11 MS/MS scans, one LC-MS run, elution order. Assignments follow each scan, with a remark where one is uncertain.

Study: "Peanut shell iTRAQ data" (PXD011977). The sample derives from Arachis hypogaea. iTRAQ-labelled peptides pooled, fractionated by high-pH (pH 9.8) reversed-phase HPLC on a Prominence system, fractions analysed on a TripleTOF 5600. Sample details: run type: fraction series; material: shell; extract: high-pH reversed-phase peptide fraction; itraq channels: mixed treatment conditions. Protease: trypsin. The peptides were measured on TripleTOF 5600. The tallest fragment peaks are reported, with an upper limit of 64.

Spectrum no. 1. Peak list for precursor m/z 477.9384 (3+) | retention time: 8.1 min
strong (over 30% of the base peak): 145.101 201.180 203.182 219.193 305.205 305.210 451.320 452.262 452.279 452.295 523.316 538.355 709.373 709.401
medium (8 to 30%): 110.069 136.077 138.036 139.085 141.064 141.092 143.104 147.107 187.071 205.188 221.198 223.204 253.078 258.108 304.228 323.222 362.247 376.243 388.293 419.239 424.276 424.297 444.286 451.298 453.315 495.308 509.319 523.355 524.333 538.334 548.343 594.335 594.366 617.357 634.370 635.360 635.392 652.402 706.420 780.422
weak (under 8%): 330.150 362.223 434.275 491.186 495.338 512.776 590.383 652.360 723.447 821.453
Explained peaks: y1 451.32, y2 538.36, y3 652.40, y4(2+) 362.22, b1 452.28, b2 523.32, b3 594.37, b4 709.37, b5 780.42, y3-NH3 635.36, internal-AAD 258.11
Best hit: (itraq8)-FAADANSK(itraq8)
Match probability: 0.95
PTMs: an iTRAQ 8-plex tag on the N-terminus and an iTRAQ 8-plex tag on K8
Share of listed intensity explained: 30%
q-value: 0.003

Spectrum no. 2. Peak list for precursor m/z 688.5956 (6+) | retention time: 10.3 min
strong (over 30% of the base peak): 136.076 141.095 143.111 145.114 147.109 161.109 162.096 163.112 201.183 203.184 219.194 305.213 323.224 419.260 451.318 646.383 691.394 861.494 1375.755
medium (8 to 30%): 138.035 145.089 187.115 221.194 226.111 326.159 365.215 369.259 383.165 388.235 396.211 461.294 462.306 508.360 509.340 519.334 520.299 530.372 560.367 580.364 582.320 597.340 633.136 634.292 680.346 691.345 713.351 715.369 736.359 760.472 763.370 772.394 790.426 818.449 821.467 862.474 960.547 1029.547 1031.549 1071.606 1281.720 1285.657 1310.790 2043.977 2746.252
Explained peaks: none
Best hit: none found

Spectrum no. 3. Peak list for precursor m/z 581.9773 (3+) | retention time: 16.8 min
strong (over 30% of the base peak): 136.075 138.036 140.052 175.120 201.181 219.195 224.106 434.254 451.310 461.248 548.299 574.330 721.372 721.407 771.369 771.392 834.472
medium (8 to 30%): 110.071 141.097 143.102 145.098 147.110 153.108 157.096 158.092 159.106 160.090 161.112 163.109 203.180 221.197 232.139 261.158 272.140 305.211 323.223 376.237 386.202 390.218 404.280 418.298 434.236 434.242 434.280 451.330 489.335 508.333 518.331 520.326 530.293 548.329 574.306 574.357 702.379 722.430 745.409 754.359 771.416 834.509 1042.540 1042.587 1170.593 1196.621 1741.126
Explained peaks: none
Best hit: unidentified

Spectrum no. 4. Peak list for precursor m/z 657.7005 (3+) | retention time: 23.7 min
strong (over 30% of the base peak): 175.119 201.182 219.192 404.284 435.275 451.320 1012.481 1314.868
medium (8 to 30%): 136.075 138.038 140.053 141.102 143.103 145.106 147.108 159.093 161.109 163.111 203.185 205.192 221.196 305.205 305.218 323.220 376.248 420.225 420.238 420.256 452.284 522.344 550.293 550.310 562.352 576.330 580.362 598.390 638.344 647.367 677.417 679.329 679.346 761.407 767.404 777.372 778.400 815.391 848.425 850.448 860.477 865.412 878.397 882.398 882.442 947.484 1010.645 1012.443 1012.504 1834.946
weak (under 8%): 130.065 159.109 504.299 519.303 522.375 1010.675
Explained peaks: none
Best hit: none found

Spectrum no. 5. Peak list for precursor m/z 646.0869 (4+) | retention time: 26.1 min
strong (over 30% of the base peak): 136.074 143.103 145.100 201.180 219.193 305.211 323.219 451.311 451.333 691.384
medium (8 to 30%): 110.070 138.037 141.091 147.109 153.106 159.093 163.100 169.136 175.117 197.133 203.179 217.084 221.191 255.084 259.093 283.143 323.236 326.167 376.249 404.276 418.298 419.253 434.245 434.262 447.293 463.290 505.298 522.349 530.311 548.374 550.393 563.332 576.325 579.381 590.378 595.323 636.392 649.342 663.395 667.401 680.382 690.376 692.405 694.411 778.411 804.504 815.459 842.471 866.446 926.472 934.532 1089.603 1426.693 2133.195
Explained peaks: none
Best hit: no confident match

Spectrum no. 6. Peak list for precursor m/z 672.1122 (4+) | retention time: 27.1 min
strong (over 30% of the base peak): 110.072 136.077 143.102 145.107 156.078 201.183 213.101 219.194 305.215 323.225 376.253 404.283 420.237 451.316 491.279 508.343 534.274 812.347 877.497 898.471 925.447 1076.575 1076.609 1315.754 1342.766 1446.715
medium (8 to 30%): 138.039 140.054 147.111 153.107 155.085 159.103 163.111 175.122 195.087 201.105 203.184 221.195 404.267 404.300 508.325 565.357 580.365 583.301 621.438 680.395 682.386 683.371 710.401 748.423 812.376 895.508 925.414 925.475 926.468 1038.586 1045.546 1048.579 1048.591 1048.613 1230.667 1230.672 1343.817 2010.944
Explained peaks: y1 451.32, y2 565.36, y3 680.40, y12(2+) 710.40, b1 404.28, b5 748.42, intact tag 305.22
Best hit: (itraq8)-VADGTFLEEPGSGAVATVDNK(itraq8)
Match probability: 0.80
Alternatives: none of these [0.20]

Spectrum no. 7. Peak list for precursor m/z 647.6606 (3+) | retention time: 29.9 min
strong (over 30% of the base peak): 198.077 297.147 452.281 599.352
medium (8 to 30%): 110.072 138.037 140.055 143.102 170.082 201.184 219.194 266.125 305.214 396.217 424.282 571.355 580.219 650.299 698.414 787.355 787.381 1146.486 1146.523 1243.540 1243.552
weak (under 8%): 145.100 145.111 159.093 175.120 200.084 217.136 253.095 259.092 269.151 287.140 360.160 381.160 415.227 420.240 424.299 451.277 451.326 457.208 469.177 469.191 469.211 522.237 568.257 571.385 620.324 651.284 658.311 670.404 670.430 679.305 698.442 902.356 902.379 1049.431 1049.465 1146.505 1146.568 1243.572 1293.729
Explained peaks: none
Best hit: not identified

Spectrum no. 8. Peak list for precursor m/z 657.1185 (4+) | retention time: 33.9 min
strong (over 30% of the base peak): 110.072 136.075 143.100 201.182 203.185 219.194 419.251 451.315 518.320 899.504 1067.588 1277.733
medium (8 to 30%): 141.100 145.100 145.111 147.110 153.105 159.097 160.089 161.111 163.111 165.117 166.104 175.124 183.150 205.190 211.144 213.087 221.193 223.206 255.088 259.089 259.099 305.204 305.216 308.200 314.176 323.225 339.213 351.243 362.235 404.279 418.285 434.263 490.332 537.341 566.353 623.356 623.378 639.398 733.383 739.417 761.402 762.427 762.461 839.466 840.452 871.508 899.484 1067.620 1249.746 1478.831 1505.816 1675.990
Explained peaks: none
Best hit: unknown

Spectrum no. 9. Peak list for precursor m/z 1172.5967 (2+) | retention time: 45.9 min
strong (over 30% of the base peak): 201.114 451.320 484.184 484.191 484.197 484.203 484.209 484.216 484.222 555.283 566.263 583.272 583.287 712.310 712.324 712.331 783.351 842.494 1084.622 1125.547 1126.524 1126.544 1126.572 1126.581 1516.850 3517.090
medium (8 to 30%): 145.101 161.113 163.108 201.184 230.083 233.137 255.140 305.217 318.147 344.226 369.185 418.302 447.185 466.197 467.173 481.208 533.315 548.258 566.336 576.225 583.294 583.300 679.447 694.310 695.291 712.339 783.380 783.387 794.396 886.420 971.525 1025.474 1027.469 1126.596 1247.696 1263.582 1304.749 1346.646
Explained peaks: none
Best hit: no reliable match

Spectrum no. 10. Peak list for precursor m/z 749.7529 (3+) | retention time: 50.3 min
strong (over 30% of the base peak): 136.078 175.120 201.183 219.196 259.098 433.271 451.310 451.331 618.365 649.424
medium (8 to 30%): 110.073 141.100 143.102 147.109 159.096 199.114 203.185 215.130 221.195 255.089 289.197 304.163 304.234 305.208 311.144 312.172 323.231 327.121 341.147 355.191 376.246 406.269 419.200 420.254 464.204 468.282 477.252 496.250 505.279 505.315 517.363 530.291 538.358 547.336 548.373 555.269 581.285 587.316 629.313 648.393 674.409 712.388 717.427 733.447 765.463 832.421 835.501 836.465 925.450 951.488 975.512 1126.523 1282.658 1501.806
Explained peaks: none
Best hit: no confident match

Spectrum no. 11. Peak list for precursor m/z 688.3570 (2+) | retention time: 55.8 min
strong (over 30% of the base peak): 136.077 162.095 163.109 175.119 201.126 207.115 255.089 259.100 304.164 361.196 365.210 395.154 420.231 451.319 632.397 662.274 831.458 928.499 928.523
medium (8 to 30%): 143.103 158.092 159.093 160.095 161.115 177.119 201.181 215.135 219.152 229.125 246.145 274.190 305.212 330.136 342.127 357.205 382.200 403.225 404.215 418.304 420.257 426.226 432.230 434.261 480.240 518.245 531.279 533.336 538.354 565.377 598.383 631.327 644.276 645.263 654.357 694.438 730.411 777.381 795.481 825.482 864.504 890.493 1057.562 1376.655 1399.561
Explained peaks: none
Best hit: unidentified